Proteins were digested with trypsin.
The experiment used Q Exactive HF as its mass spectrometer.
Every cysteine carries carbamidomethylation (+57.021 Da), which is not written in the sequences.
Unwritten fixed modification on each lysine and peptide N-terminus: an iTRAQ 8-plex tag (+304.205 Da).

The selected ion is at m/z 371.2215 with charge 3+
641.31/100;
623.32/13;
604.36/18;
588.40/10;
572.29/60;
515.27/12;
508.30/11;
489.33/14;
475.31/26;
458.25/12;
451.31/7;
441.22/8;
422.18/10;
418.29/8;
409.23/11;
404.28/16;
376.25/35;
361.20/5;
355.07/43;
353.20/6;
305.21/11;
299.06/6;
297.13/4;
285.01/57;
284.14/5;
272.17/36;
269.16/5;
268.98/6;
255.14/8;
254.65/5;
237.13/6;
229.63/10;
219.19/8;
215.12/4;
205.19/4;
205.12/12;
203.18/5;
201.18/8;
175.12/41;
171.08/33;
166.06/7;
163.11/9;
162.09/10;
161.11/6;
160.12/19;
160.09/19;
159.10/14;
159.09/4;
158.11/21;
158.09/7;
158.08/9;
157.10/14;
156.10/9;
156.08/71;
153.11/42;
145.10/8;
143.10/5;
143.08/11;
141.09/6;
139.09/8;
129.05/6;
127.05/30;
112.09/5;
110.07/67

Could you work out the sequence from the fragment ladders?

Since the precursor at m/z 371.2215 has charge 3+, its neutral mass is 1110.643 Da.

y ions in order from the C-terminus, measured from water plus a proton (19.018):
y1 175.12: +156.10 = R
y2 272.17: +97.05 = P
y3 409.23: +137.06 = H
y4 508.30: +99.07 = V
y5 623.32: +115.02 = D
MH+ minus the last y ion: 488.33 = tentatively A + L/I, after taking off the terminal +304.21, order unknown

The b ions, taken from the N-terminus, build up from a proton (1.007):
b1 376.25: +375.24 = A with the terminal +304.21
b2 489.33: +113.08 = L/I
b3 604.36: +115.03 = D

The spectrum matches AIDVHPR, whose calculated mass is 1110.645 Da. These steps cannot tell L from I.

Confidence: 99%
Assigned peaks: 175.12 y_1, 272.17 y_2, 409.23 y_3, 205.12 y_3 2+, 508.30 y_4, 254.65 y_4 2+, 623.32 y_5, 376.25 b_1, 489.33 b_2, 604.36 b_3, 158.09 y_1-NH3, 255.14 y_2-NH3, 110.07 imm H, 112.09 imm R-NH3, 305.21 intact tag